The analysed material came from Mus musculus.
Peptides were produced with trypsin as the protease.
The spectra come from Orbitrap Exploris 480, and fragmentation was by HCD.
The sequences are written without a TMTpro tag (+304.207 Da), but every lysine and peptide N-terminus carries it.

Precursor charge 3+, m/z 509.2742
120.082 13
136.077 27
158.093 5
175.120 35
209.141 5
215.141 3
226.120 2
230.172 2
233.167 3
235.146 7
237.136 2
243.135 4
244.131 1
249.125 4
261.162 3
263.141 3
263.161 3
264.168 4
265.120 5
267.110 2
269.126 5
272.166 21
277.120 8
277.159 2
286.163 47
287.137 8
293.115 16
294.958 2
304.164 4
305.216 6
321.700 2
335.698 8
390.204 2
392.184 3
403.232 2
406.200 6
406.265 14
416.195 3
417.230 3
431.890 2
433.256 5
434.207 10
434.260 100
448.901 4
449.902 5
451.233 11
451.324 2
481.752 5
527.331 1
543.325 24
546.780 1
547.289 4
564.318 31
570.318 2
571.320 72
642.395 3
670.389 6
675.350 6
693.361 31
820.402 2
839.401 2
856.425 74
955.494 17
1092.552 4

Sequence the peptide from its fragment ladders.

The neutral mass calculated from the precursor m/z 509.2742 and charge 3+ is 1524.801 Da.

The y series is read from the C-terminus and starts from water plus a proton (19.018):
y1 175.120: +156.102 = R
y2 304.164: +129.044 = E
y3 451.233: +147.069 = F
y4 564.318: +113.085 = L/I
y5 693.361: +129.043 = E
y6 856.425: +163.064 = Y
y7 955.494: +99.069 = V
y8 1092.552: +137.058 = H
Subtracting the last y ion from MH+: 433.26 = E with the terminal +304.21

b ions, from the N-terminus, starting at a proton (1.007):
b1 434.260: +433.253 = E with the terminal +304.21
b2 571.320: +137.060 = H
b3 670.389: +99.069 = V

The peptide EHVYELFER is the match, with a theoretical mass of 1524.790 Da. Caveat: nothing in these steps tells L from I.

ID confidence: almost certain, 99%
Peak labels:
- 175.120: y1
- 304.164: y2
- 451.233: y3
- 226.120: y3^2
- 564.318: y4
- 693.361: y5
- 856.425: y6
- 955.494: y7
- 1092.552: y8
- 546.780: y8^2
- 434.260: b1
- 571.320: b2
- 286.163: b2^2
- 670.389: b3
- 335.698: b3^2
- 417.230: b4^2
- 481.752: b5^2
- 158.093: y1-NH3
- 287.137: y2-NH3
- 434.207: y3-NH3
- 547.289: y4-NH3
- 675.350: y5-H2O
- 839.401: y6-NH3
- 277.159: b2-H2O^2
- 406.265: a1
- 543.325: a2
- 642.395: a3
- 209.141: internal HV-CO
- 215.141: internal EL-CO
- 233.167: internal LF-CO
- 235.146: internal VY-CO
- 237.136: internal HV
- 243.135: internal EL
- 249.125: internal FE-CO
- 261.162: internal LF
- 263.141: internal VY
- 265.120: internal YE-CO
- 277.120: internal FE
- 293.115: internal YE
- 390.204: internal ELF
- 392.184: internal VYE
- 406.200: internal YEL
- 120.082: imm. F
- 136.077: imm. Y
- 305.216: cleaved tag